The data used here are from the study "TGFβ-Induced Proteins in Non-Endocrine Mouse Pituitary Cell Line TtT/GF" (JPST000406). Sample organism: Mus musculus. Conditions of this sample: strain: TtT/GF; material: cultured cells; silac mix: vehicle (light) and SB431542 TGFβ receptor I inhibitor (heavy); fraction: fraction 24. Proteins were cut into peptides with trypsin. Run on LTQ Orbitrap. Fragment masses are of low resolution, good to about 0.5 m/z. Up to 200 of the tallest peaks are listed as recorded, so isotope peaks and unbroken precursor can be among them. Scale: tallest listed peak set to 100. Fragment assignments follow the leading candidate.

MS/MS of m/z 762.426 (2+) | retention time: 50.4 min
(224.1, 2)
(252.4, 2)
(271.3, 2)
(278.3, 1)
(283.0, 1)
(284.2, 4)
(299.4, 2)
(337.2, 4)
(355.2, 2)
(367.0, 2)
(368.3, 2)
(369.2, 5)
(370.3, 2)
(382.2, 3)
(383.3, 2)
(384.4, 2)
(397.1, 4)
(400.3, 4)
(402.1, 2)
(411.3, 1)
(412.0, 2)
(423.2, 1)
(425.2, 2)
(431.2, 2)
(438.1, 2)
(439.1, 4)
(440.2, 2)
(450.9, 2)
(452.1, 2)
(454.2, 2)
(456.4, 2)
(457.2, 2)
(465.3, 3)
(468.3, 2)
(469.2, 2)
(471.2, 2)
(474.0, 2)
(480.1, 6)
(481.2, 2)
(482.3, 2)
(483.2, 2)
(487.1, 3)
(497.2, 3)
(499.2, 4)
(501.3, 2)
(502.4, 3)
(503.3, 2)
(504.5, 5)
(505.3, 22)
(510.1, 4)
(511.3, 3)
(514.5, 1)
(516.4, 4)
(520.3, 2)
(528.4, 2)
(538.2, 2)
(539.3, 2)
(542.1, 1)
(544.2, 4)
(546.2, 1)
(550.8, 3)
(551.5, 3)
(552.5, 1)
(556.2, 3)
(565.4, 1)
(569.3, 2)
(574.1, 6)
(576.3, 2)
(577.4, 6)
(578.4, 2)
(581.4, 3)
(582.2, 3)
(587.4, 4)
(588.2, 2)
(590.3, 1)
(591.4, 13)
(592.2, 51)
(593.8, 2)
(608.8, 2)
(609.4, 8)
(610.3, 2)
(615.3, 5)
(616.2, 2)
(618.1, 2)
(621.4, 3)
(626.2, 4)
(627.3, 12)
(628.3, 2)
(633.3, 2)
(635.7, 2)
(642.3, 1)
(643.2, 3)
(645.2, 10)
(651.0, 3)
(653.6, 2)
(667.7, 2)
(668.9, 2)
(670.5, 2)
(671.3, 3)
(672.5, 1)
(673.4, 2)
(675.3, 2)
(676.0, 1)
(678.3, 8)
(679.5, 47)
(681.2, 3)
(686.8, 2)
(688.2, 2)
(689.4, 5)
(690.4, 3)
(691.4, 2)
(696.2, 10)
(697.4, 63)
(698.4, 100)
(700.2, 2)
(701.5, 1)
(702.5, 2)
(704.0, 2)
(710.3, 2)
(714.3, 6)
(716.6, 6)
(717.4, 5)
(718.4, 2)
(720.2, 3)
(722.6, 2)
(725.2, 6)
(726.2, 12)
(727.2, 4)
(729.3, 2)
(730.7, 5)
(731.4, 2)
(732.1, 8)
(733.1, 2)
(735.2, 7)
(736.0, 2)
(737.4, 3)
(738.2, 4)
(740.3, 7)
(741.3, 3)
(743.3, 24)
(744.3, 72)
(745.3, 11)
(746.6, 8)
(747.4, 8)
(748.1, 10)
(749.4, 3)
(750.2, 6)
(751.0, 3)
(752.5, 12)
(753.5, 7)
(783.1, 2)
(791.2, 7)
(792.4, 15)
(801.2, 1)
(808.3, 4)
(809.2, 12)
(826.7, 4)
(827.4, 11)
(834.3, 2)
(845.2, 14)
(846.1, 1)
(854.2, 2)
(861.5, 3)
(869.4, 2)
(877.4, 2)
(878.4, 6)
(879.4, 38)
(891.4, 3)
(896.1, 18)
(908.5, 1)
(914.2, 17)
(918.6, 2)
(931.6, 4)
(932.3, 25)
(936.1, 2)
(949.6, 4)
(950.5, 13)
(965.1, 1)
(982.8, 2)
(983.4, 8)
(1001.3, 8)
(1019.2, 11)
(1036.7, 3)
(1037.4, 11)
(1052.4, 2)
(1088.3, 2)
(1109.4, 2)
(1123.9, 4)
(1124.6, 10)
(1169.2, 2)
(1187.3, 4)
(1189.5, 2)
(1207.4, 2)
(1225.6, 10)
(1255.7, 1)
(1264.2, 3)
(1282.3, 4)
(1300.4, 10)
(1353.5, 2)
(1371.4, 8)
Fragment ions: 224.1 = y(2) +AK[+6.0201] | 337.2 = y(3) +L | 505.3 = y(5) +PA | 592.2 = y(6) +S | 679.5 = y(7) +S | 792.4 = y(8) +L | 879.4 = y(9) +S | 950.5 = y(10) +A | 1037.4 = y(11) +S | 1124.6 = y(12) +S | 1225.6 = y(13) +T | 698.4 = y(15)++ +AV | 574.1 = b(7) | 645.2 = b(8) +A | 845.2 = b(10) +SL | 932.3 = b(11) +S | 1019.2 = b(12) +S | 1300.4 = b(15) +PAL | 861.5 = y(9)-H2O | 382.2 = b(5)-H2O | 556.2 = b(7)-H2O | 627.3 = b(8)-H2O | 714.3 = b(9)-H2O | 827.4 = b(10)-H2O | 914.2 = b(11)-H2O | 1001.3 = b(12)-H2O | 1353.5 = b(16)-H2O | 628.3 = b(8)-H2O 13C | 846.1 = b(10) 13C
Interpretation: AGAVTSSASLSSPALAK[+6.0201]
ID confidence: 0.99
Theoretical neutral mass: 1522.8298 Da | Backbone bonds with an ion: 12 of 16 | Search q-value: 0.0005 | Protein: Treacle protein (Tcof1, O08784) | Position in protein: 582-598 | Neutral mass: 1522.837 Da | Stretches of unproven order: A1-G2, A3-V4, P13-A14, A16-K17